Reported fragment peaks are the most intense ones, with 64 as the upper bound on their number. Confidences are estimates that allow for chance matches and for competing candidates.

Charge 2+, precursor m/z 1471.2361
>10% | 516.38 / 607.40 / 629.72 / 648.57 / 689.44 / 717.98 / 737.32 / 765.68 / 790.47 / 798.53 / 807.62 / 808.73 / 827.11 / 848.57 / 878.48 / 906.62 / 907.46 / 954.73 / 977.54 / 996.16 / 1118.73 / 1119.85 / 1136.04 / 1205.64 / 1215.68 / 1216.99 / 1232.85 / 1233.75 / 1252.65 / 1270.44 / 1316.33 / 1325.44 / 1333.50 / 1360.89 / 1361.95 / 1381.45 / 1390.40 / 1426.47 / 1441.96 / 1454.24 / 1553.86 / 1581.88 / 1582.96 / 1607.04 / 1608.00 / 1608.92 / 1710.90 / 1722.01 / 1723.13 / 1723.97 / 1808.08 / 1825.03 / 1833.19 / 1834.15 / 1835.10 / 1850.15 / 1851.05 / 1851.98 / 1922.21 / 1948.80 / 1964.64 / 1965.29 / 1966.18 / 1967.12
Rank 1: YLQEIC(+57.02)AVDQDFVKNPDVTVEAFLK - very high
Modifications: carbamidomethylation on C6; Calculated monoisotopic mass: 2940.4579 Da; Precursor mass error: -0.1 ppm; Intensity explained: 42%; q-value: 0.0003; Protein: Elongation factor Ts (tsf, A6QGF7); Protein's organism: Staphylococcus aureus; Precursor neutral mass: 2940.458 Da; Residues the ladder does not order: Y1-L2, Q3-A7, F12-V13, P16-D17, V18-V20, E21-K25
Assignments: 1360.89: y12; 1118.73: y10; 1119.85: y10 isotope; 1361.95: y12 isotope; 1232.85: y11; 1965.29: y17; 906.62: y8; 807.62: y7 or b6; 1607.04: y14; 1851.05: y16 isotope; 977.54: b8; 607.40: y5; 1850.15: y16; 878.48: b7; 1722.01: y15; 1723.13: y15 isotope; 516.38: b4-H2O; 1441.96: y13-H2O; 689.44: y6-NH3; 1581.88: b13; 1333.50: y23 2+; 907.46: y8 isotope; 1553.86: a13; 790.47: b6-NH3

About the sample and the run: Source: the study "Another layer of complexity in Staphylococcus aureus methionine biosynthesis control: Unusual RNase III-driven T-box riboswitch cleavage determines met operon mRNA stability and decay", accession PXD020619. In terms of species, the sample is from Staphylococcus aureus subsp. aureus str. Newman. Sample details: strain: Newman; material: cells; medium: chemically defined medium without methionine; treatment: methionine addition after methionine deprivation; dose: 10 mM methionine. The peptides come from proteins digested with trypsin. Fragment tolerance: 0.5 m/z.